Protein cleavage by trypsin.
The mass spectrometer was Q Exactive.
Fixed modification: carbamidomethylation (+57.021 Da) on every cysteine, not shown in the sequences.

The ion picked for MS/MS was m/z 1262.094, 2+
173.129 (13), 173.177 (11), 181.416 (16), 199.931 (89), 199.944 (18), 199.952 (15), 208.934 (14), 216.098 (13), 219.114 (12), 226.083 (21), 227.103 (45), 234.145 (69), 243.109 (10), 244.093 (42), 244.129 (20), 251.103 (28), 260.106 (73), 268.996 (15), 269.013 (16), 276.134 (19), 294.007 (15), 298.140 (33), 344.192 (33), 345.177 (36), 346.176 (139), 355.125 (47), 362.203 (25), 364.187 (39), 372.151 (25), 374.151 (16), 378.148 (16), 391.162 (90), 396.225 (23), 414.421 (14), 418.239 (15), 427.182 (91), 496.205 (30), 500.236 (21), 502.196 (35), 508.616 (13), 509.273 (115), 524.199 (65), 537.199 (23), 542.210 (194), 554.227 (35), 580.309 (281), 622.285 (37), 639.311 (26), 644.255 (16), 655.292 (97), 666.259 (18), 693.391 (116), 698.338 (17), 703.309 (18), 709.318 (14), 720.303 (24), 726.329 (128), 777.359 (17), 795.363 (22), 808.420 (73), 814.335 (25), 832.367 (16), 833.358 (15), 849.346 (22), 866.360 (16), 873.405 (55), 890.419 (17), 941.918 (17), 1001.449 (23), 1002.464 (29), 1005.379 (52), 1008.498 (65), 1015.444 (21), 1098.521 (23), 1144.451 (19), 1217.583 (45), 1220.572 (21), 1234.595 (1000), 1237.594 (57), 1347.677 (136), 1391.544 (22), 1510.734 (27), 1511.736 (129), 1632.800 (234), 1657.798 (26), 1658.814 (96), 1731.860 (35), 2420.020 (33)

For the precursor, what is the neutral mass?
That works out to 2522.173 Da: (m/z − 1.00728) × 2.

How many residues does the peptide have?
It has 21 residues.

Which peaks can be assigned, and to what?
y2 at 234.145, y3 at 362.203, y4 at 509.273, y5 at 580.309, y6 at 693.391, y7 at 808.420, y9 at 1008.498, y11 at 1234.595, y12 at 1347.677, y13 at 1510.734, y14 at 1657.798, b2 at 251.103, b3 at 364.187, y3-H2O at 344.192, y3-NH3 at 345.177, b3-H2O at 346.176, b6-NH3 at 720.303, b7-NH3 at 849.346, int. QS at 216.098, int. AF at 219.114, int. NE-H2O at 226.083, int. PE at 227.103, int. QN at 243.109, int. NE at 244.093, int. MQ at 260.106, int. FQ at 276.134, int. PEA at 298.140, int. QNE at 372.151, int. MQN at 374.151, int. NEF at 391.162, int. PEAE at 427.182, int. PEAED at 542.210, int. NEFY at 554.227, int. PEAEDI at 655.292

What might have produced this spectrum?
YSIMQNEFYIPEAEDIAFQSK (99%)

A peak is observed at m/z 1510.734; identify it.
At m/z 1510.734: y13, corresponding to the last 13 residues (YIPEAEDIAFQSK), charge 1+.

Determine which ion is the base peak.
The peak at m/z 1234.595 is y11: the last 11 residues (PEAEDIAFQSK), charge 1+.

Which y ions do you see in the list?
y2, y3, y4, y5, y6, y7, y9, y11, y12, y13 and y14.

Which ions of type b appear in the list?
b2 and b3.